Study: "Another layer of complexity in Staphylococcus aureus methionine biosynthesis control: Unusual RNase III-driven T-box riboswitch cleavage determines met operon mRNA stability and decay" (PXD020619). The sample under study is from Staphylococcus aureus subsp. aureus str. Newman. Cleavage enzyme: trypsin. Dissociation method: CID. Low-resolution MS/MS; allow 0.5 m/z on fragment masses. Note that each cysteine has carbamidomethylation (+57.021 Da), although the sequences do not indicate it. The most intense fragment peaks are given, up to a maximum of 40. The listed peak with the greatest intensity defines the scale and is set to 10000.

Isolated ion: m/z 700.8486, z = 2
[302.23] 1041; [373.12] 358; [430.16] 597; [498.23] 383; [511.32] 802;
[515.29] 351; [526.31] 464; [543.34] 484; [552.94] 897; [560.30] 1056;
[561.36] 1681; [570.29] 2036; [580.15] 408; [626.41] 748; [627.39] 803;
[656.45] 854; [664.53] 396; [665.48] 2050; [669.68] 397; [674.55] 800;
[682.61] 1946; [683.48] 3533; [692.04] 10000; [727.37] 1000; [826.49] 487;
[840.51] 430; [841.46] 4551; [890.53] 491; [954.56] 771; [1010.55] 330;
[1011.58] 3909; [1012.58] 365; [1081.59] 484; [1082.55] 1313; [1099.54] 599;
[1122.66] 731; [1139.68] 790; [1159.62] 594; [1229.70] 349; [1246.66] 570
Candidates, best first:
1. FNQGINTDGDALK(+8.01)	0.99
Calculated mass: 1399.6823 Da; Precursor mass error: +0.2 ppm; Share of listed intensity explained: 68%; Bonds covered: 9 of 12; Protein's organism: Staphylococcus aureus; Stretches of unproven order: G9-L12
Assignments: [(692.04, "precursor-H2O 2+"), (841.46, "y8"), (1011.58, "y10"), (570.29, "y11 2+"), (561.36, "y11-H2O 2+"), (560.30, "b5"), (727.37, "y7"), (656.45, "b6-H2O"), (627.39, "y12 2+"), (511.32, "y5"), (674.55, "b6"), (1139.68, "y11"), (954.56, "y9"), (626.41, "y6"), (1122.66, "y11-NH3"), (430.16, "b4-NH3"), (1246.66, "b12"), (890.53, "b8"), (543.34, "b5-NH3"), (1012.58, "y10 isotope"), (373.12, "b3-NH3"), (1229.70, "b12-NH3")]